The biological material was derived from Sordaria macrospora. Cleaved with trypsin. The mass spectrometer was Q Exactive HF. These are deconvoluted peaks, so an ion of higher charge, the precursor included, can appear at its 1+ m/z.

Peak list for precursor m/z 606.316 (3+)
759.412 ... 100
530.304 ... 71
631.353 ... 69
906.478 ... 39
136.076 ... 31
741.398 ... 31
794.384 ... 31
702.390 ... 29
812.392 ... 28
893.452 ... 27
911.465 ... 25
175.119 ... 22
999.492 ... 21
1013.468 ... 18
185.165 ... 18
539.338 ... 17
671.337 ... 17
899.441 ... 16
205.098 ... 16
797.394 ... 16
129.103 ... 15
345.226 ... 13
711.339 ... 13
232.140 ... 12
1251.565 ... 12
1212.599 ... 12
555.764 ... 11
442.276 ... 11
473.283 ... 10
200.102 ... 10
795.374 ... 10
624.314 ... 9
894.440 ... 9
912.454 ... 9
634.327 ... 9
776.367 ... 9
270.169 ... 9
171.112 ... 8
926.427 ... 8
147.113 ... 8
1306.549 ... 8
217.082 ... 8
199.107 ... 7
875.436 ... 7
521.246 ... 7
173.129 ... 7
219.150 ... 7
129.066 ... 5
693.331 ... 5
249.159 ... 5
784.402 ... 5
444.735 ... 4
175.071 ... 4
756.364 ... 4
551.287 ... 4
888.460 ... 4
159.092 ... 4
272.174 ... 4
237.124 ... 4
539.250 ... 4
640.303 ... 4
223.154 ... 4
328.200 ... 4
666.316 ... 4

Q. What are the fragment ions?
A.
759.412	y8+
530.304	y5+
631.353	y6+
906.478	y9+
741.398	y8-H2O+
794.384	b9-H2O+
702.390	y7+
812.392	b9+
893.452	b10-H2O+
911.465	b10+
175.119	y1+
205.098	internal-FG
345.226	y3+
711.339	b8+
232.140	y2+
473.283	y4+
171.112	internal-LG
521.246	b6-H2O+
129.066	internal-GA
693.331	b8-H2O+
784.402	b17-H2O++
444.735	y9-H2O++
175.071	b2+
888.460	y9-H2O+
640.303	b7+
328.200	y3-NH3+

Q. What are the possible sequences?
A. SSLGGHTATVFGATGQLGR - secure, 99%

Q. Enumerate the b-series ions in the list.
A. b2, b7, b8, b9 and b10.

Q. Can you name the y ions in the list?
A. y1, y2, y3, y4, y5, y6, y7, y8 and y9.

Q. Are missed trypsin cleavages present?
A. None.